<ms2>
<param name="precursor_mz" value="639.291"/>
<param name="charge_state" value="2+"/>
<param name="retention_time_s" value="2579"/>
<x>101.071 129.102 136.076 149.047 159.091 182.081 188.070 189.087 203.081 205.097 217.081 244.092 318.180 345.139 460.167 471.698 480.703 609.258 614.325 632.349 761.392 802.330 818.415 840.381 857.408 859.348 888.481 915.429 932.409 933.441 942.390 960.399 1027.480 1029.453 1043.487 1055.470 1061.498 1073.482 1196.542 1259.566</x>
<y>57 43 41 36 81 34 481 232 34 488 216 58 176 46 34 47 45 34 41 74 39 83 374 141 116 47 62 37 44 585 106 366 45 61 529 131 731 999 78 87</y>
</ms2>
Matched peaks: {"y1 +W": 205.097, "y2 +L": 318.180, "y5 +RGT": 632.349, "y6 +E": 761.392, "y7 +G": 818.415, "y8 +D": 933.441, "y9 +Q": 1061.498, "b2 +SE": 217.081, "b3 +Q": 345.139, "b4 +D": 460.167, "b7 +GER": 802.330, "b8 +G": 859.348, "b9 +T": 960.399, "b9++": 480.703, "b10 +L": 1073.482, "y8-H2O": 915.429, "y9-H2O": 1043.487, "b9-H2O": 942.390, "b9-H2O++": 471.698, "b10-H2O": 1055.470, "a2": 189.087, "a9": 932.409, "internal QD": 244.092, "Q immonium": 101.071, "W immonium": 159.091}
Top candidate: SEQDGERGTLW (secure)
Modifications: none | Formula: C53H80N16O21 | Monoisotopic mass: 1276.5684 Da | Intensity explained: 81% | Bond coverage: 9 of 10 | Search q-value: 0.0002 | Protein: tRNA (guanine(6)-N(2))-methyltransferase THUMP3 (THUMPD3, Q9BV44) | Observed mass: 1276.567 Da | Residues whose order the peaks leave open: S1-E2

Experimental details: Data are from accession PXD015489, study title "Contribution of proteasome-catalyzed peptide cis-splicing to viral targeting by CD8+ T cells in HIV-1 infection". The sample derives from Homo sapiens. Conditions of this sample: strain: C8166; material: T cell line cells; treatment: HIV-1 IIIB infection; extract: HLA class I-bound peptides (W6/32 immunoprecipitation). Undigested sample; no protease applied. The instrument in this experiment was Orbitrap Fusion Lumos.